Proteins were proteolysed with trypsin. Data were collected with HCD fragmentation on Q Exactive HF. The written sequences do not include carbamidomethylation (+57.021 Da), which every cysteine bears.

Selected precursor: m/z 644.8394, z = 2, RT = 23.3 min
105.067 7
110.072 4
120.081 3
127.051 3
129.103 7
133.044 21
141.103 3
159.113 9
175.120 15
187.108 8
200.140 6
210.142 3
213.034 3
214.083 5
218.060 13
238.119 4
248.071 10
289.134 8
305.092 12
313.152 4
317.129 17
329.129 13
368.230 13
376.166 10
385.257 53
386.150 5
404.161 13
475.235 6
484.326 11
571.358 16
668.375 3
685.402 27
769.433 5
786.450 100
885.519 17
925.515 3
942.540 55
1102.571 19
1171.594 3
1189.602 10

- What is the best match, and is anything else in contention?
  VSCGVTNSVPIR
Conf.: confident, 99%
Other contenders: none

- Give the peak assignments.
  133.04 is C(cam) immonium; 159.11 is a2; 175.12 is y1; 187.11 is b2; 218.06 is internal CG; 248.07 is internal SC; 305.09 is internal SCG; 317.13 is internal CGV; 329.13 is b3-H2O; 368.23 is y3-NH3; 376.17 is a4; 385.26 is y3; 386.15 is b4-H2O; 404.16 is b4; 484.33 is y4; 571.36 is y5; 668.38 is y6-NH3; 685.40 is y6; 786.45 is y7; 885.52 is y8; 925.52 is y9-NH3; 942.54 is y9; 1102.57 is y10; 1171.59 is y11-H2O; 1189.60 is y11

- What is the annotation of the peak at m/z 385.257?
  mz=385.257; ion=y3; description=the last 3 residues (PIR), charge 1+

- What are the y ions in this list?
  y1, y3, y4, y5, y6, y7, y8, y9, y10 and y11.

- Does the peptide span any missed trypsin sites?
  Zero missed sites.